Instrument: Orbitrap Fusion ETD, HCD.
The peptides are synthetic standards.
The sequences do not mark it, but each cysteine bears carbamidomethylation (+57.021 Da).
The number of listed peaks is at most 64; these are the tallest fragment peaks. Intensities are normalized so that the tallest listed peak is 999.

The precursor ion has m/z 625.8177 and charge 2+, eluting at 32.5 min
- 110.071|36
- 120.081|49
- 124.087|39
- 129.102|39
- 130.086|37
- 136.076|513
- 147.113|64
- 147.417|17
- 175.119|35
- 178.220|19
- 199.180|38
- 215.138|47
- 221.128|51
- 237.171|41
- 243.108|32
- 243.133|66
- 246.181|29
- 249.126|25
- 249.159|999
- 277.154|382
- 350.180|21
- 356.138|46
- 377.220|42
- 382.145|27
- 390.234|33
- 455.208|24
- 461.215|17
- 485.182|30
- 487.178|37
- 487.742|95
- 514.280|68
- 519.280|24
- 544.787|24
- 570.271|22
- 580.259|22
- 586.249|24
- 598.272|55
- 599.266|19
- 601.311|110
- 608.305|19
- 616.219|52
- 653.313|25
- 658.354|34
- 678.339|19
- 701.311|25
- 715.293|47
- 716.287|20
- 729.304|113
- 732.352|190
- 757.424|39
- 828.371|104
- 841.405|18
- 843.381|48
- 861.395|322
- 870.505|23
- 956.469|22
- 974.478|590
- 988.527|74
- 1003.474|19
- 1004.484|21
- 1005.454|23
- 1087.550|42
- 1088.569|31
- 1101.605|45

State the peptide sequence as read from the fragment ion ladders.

For the precursor at m/z 625.8177 in charge state 2+, the neutral mass is 1249.621 Da.

We read the y series from the C-terminus, starting from water plus a proton (19.018):
y1 147.113: +128.095 = K
y2 246.181: +99.068 = V
y3 377.220: +131.039 = M
y4 514.280: +137.060 = H
y5 601.311: +87.031 = S
y6 732.352: +131.041 = M
y7 861.395: +129.043 = E
y8 974.478: +113.083 = L/I
Final y -> MH+: 276.15 = a gap that may be L/I + Y (this step gives no order)

b series | from N-terminus | start H+ (1.007):
b2 277.154: +276.147 = a gap that may be L/I + Y (this step gives no order)
b3 390.234: +113.080 = L/I
b4 519.280: +129.046 = E
b? 1005.454: +486.174 = unidentified residues
From the end of the b ladder to the whole peptide (MH+, less water): 227.16 = a gap that may be K + V (this step gives no order)

Putting the steps together: [276.147 Da]LEMSHMVK. This is not a full sequence. I and L are not distinguished.

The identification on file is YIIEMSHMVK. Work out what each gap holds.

YI weighs 276.147, for the gap of 276.147.
The whole peptide comes to 1249.620 Da, against 1249.621 measured.

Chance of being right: 0.99
Labelled peaks: 249.159 (a2) | 974.478 (y8) | 136.076 (Y immonium) | 277.154 (b2) | 861.395 (y7) | 732.352 (y6) | 601.311 (y5) | 487.742 (y8 2+) | 514.280 (y4) | 243.133 (internal IE) | 147.113 (y1) | 843.381 (y7-H2O) | 215.138 (internal IE-CO) | 356.138 (internal MSH) | 377.220 (y3) | 129.102 (y1-H2O) | 130.086 (y1-NH3) | 487.178 (internal MSHM) | 110.071 (H immonium) | 390.234 (b3) | 485.182 (internal EMSH) | 246.181 (y2) | 455.208 (internal SHMV) | 519.280 (b4) | 1005.454 (b8) | 956.469 (y8-H2O)